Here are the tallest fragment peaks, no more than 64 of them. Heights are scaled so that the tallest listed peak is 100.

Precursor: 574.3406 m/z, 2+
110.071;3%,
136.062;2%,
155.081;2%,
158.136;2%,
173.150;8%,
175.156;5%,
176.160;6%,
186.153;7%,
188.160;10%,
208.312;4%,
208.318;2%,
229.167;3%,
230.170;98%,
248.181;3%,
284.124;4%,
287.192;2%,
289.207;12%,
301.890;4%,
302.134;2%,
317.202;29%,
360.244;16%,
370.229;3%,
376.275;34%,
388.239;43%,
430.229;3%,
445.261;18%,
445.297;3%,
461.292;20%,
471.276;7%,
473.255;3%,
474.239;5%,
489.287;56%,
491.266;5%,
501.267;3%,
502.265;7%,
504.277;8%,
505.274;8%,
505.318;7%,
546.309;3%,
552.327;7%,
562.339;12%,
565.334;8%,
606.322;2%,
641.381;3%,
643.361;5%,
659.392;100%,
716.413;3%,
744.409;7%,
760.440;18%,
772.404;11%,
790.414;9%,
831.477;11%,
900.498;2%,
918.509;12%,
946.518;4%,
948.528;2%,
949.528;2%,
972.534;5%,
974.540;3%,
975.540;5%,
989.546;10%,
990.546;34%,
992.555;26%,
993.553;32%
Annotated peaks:
y1+ 376.275
y2+ 505.318
y3+ 562.339
y4+ 659.392
y5+ 760.440
y6+ 831.477
b1+ 317.202
b2+ 388.239
b3+ 489.287
b5+ 643.361
b6+ 772.404
y4-H2O+ 641.381
b2-H2O+ 370.229
b3-H2O+ 471.276
a1+ 289.207
a2+ 360.244
a3+ 461.292
a6+ 744.409
p-H2O++ 565.334
int PG 155.081
int PGE 284.124
tag ion 230.170
Matches:
- [TMT6plex]-SATPGEK[TMT6plex] (99%)
Modifications: a TMT 6/10/11-plex tag on the N-terminus and a TMT 6/10/11-plex tag on K7; Calculated monoisotopic mass: 1146.6650 Da; Mass error: +1.4 ppm; Backbone bonds with an ion: 6 of 6; Source protein: Nascent polypeptide-associated complex subunit alpha, muscle-specific form (Naca, P70670); Location: 1064-1070; Taxon: Mus musculus; Measured neutral mass: 1146.667 Da

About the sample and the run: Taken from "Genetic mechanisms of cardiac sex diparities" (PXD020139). The analysed material came from Mus musculus. Experimental condition: material: heart; mixed conditions: sexes and strains or genotypes in one TMT set; fraction: 3. For digestion, trypsin was used. Fragmentation by HCD; spectra measured on Q Exactive HF.